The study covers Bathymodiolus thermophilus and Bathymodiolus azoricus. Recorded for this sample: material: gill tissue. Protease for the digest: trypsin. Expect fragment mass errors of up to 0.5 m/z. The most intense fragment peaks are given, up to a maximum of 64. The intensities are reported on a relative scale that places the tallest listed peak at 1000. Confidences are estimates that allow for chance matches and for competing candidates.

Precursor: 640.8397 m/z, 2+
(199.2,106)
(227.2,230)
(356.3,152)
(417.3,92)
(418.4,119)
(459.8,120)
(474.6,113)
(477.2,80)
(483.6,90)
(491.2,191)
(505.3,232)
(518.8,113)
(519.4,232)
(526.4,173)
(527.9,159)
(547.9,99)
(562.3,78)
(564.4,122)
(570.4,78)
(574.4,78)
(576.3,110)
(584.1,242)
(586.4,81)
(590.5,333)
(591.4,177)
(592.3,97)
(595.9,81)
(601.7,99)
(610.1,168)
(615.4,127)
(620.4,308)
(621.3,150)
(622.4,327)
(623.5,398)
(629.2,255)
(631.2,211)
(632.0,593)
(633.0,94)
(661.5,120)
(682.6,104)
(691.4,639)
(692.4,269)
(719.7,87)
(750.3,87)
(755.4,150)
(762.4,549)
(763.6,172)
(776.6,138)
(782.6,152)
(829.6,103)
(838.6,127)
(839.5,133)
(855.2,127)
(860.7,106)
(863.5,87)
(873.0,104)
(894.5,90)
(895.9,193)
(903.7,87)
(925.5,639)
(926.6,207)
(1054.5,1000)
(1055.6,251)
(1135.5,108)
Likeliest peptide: LLEYAADSSALK
Match confidence: 0.99
Modified residues: none
Elemental formula: C57H93N13O20
Calculated mass: 1279.6660 Da
Precursor error: -0.9 ppm
Observed mass: 1279.665 Da
Annotated peaks:
(199.2,106) (a(2))
(227.2,230) (b(2))
(356.3,152) (b(3))
(417.3,92) (none)
(418.4,119) (y(4))
(459.8,120) (none)
(474.6,113) (none)
(477.2,80) (none)
(483.6,90) (none)
(491.2,191) (a(4))
(505.3,232) (y(5))
(518.8,113) (none)
(519.4,232) (none)
(526.4,173) (none)
(527.9,159) (y(10)++)
(547.9,99) (none)
(562.3,78) (a(5))
(564.4,122) (none)
(570.4,78) (none)
(574.4,78) (none)
(576.3,110) (none)
(584.1,242) (none)
(586.4,81) (none)
(590.5,333) (b(5))
(591.4,177) (none)
(592.3,97) (none)
(595.9,81) (none)
(601.7,99) (none)
(610.1,168) (none)
(615.4,127) (none)
(620.4,308) (y(6))
(621.3,150) (y(6) iso1)
(622.4,327) (none)
(623.5,398) (none)
(629.2,255) (none)
(631.2,211) (none)
(632.0,593) (prec-H2O++)
(633.0,94) (none)
(661.5,120) (b(6))
(682.6,104) (none)
(691.4,639) (y(7))
(692.4,269) (y(7) iso1)
(719.7,87) (none)
(750.3,87) (none)
(755.4,150) (none)
(762.4,549) (y(8))
(763.6,172) (y(8) iso1)
(776.6,138) (b(7))
(782.6,152) (none)
(829.6,103) (none)
(838.6,127) (none)
(839.5,133) (none)
(855.2,127) (none)
(860.7,106) (none)
(863.5,87) (b(8))
(873.0,104) (none)
(894.5,90) (none)
(895.9,193) (none)
(903.7,87) (none)
(925.5,639) (y(9))
(926.6,207) (y(9) iso1)
(1054.5,1000) (y(10))
(1055.6,251) (y(10) iso1)
(1135.5,108) (none)